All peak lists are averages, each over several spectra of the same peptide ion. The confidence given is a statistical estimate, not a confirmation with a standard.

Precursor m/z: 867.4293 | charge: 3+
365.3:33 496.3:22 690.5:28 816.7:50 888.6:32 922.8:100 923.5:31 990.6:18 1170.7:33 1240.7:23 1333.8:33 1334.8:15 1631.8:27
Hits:
#1 LNPGMMLLVDFENHTVVDDEALK, probability 0.90
Mods: none | Elemental formula: C114H182N28O37S2 | Calculated monoisotopic mass: 2599.2662 Da | Order taken from the database: L1-L7, L8-V9, D10-E12, N13-T15, D18-A21, L22-K23
Assignments:
365.3 → b4-NH3+
496.3 → b5-NH3+
690.5 → y6+
816.7 → y14++
888.6 → y8+
922.8 → y16++
1170.7 → b21++
1240.7 → y11+
1631.8 → y14+

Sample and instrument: The sample was taken from Zea mays. Fragment ions were generated by HCD. MS2 resolution: low (0.5 m/z tolerance).